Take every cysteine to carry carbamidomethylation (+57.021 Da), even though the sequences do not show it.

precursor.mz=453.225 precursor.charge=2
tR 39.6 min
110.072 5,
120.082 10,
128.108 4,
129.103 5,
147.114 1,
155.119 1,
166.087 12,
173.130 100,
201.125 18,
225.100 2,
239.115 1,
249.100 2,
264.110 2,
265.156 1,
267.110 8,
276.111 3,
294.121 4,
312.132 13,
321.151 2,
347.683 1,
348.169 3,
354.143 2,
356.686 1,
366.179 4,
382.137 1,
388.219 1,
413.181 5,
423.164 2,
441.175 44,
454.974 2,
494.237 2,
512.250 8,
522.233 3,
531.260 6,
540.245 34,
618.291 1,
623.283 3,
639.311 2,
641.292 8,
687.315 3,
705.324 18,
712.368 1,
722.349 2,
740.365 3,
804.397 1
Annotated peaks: 110.072 imm(H), 120.082 imm(F), 166.087 y1, 173.130 a2, 201.125 b2, 225.100 internal SH, 239.115 internal HE-CO, 249.100 internal HE-H2O, 265.156 y2, 267.110 internal HE, 294.121 internal SSH-H2O, 312.132 internal SSH, 321.151 b6++, 348.169 internal HEV-H2O, 354.143 internal SHE, 366.179 internal HEV, 441.175 internal SSHE, 494.237 b5-H2O, 512.250 b5, 531.260 y4, 618.291 y5, 623.283 b6-H2O, 641.292 b6, 687.315 y6-H2O, 705.324 y6, 712.368 a7, 722.349 b7-H2O, 740.365 b7, 804.397 y7
Proposed peptide: TVSSHEVF
Est. probability: 99%
Modified residues: none
Chemical formula: C40H60N10O14
Organism: Homo sapiens

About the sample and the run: Sample from Homo sapiens. Which fragmentation method? HCD.